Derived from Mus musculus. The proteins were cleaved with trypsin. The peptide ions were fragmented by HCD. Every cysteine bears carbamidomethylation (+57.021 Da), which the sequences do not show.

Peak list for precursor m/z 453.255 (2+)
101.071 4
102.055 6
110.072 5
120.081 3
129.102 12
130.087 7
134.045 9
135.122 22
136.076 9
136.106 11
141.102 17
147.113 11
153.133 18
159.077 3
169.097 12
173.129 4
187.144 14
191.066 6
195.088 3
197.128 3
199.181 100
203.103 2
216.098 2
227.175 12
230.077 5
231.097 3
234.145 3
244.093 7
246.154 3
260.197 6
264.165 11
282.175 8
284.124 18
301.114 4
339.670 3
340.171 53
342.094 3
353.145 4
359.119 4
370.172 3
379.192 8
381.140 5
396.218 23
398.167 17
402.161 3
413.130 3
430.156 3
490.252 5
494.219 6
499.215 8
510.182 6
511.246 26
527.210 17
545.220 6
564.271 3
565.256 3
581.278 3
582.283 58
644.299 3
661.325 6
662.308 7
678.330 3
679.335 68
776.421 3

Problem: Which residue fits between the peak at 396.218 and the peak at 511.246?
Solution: For a gap of 115.028, the match is aspartate (D), with residue mass 115.027.

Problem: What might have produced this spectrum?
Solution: LIPADNEK(+6.02) [99%]

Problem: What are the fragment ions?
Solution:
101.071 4 n/a
102.055 6 imm E
110.072 5 n/a
120.081 3 n/a
129.102 12 n/a
130.087 7 n/a
134.045 9 n/a
135.122 22 y1-H2O
136.076 9 n/a
136.106 11 y1-NH3
141.102 17 int. PA-CO
147.113 11 n/a
153.133 18 y1
159.077 3 n/a
169.097 12 int. PA
173.129 4 n/a
187.144 14 n/a
191.066 6 n/a
195.088 3 n/a
197.128 3 n/a
199.181 100 a2
203.103 2 n/a
216.098 2 int. NE-CO
227.175 12 b2
230.077 5 int. DN
231.097 3 n/a
234.145 3 n/a
244.093 7 int. NE
246.154 3 n/a
260.197 6 n/a
264.165 11 y2-H2O
282.175 8 y2
284.124 18 int. PAD
301.114 4 int. ADN
339.670 3 n/a
340.171 53 y6^2
342.094 3 n/a
353.145 4 n/a
359.119 4 int. DNE
370.172 3 n/a
379.192 8 y3-NH3
381.140 5 n/a
396.218 23 y3
398.167 17 int. PADN
402.161 3 n/a
413.130 3 n/a
430.156 3 int. ADNE
490.252 5 n/a
494.219 6 y4-NH3
499.215 8 n/a
510.182 6 n/a
511.246 26 y4
527.210 17 int. PADNE
545.220 6 n/a
564.271 3 y5-H2O
565.256 3 y5-NH3
581.278 3 n/a
582.283 58 y5
644.299 3 n/a
661.325 6 y6-H2O
662.308 7 y6-NH3
678.330 3 n/a
679.335 68 y6
776.421 3 n/a

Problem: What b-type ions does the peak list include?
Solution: b2.